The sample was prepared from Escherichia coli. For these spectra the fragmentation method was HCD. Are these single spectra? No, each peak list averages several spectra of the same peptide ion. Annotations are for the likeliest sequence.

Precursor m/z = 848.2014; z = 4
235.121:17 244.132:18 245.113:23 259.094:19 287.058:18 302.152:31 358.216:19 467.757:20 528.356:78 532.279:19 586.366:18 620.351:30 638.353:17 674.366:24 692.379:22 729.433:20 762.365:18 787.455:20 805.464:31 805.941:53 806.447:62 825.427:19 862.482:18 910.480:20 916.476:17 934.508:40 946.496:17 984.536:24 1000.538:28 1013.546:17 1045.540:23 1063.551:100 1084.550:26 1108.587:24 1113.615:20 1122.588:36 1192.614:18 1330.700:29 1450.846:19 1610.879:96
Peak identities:
m/z 528.36: y5
m/z 1000.54: y9
m/z 1113.62: y10
m/z 1610.88: y15
m/z 805.94: y15^2
m/z 862.48: y16^2
m/z 235.12: b2
m/z 692.38: b7
m/z 805.46: b8
m/z 934.51: b9
m/z 467.76: b9^2
m/z 1063.55: b10
m/z 532.28: b10^2
m/z 674.37: b7-H2O
m/z 787.46: b8-H2O
m/z 1045.54: b10-H2O
m/z 825.43: b16-NH3^2
m/z 259.09: internal-EE
m/z 358.22: internal-FLP
m/z 806.45: y15^2 iso1
Sequence: HPLAVSSLEELANGTFLPAISEIDELDPKGVK - highly likely
Modifications: none
Chemical formula: C152H245N37O50
Calculated monoisotopic mass: 3388.7766 Da
Share of listed intensity explained: 62%
Residues the ladder does not order: H1-P2, L3-S7, L11-F16, P18-E22, D24-D27, P28-K32